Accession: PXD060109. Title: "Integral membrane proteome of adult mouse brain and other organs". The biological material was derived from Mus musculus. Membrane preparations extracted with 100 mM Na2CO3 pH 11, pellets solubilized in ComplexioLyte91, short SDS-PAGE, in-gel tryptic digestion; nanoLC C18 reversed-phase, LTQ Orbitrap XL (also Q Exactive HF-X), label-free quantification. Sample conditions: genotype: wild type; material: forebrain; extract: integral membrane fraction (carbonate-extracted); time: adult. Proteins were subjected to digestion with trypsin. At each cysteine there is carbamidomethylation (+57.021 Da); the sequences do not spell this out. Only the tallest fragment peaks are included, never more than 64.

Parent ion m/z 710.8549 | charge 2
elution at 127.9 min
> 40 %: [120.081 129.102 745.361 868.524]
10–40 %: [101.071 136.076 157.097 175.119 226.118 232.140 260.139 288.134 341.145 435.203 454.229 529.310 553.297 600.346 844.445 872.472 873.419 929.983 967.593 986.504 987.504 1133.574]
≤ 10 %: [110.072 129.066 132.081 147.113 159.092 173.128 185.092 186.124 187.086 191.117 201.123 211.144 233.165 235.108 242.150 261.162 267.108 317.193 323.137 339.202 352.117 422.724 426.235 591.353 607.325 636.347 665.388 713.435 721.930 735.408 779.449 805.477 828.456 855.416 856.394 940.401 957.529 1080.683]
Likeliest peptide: TWFLQPFGPDGR
Reliability: 99%
Modifications: none
Formula: C68H93N17O17
Mass error: +1.2 ppm
Share of listed intensity explained: 36%
Species: Mus musculus
Precursor neutral mass: 1419.695 Da
Order taken from the database: T1-W2, P6-D10
Fragment assignments: y7 (745.361), imm F (120.081), b2 (288.134), imm Q (101.071), a2 (260.139), y10 (1133.574), y1 (175.119), b3 (435.203), y9 isotope (987.504), y9 (986.504), y2 (232.140), y8 (873.419), y8-NH3 (856.394), int(LQP) (339.202), y8-H2O (855.416), imm W (159.092)
Probably co-isolated: DPQLVPILIDAAR (2+), giving y3 (317.193), b3 (341.145), b4 (454.229), b5 (553.297), y8 (868.524), y9 (967.593), y10 (1080.683)